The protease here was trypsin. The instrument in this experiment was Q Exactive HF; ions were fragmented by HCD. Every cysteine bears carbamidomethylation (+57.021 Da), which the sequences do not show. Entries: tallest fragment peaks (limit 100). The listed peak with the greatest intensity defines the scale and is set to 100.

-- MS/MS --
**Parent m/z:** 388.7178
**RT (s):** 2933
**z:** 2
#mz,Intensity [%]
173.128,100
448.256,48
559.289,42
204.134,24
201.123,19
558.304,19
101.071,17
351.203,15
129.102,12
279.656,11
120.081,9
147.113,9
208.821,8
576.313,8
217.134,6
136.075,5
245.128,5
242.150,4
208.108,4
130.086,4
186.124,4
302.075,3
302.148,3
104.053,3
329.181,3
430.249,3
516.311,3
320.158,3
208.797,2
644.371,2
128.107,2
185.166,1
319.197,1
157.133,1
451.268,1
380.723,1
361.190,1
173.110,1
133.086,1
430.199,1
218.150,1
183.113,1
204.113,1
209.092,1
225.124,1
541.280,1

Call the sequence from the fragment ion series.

Since the precursor at m/z 388.7178 has charge 2+, its neutral mass is 775.421 Da.

y series, reading in from the C-terminus, initial value water plus a proton (19.018):
y1 147.113: +128.095 = K
y2 204.134: +57.021 = G
y3 351.203: +147.069 = F
y4 448.256: +97.053 = P
y5 576.313: +128.057 = Q
MH+ - last y ion: 200.12 = a mass that would fit L/I + S, or T + V

The b series goes from the N-terminus, and its starting value is a proton (1.007):
b2 201.123: +200.116 = a mass that would fit L/I + S, or T + V
b3 329.181: +128.058 = Q

Putting the steps together: (200.116 Da)QPFGK. This is not a full sequence.

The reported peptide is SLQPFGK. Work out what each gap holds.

SL weighs 200.116, for the gap of 200.116.
Peptide mass: 775.423 Da (calculated).

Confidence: 99%
Peak annotations: 101.071: imm Q; 120.081: imm F; 129.102: y1-H2O; 130.086: y1-NH3; 147.113: y1; 173.128: a2; 183.113: b2-H2O; 186.124: y2-H2O; 201.123: b2; 204.134: y2; 217.134: internal PF-CO; 242.150: internal LQ; 245.128: internal PF; 302.148: internal PFG; 329.181: b3; 351.203: y3; 448.256: y4; 559.289: y5-NH3; 576.313: y5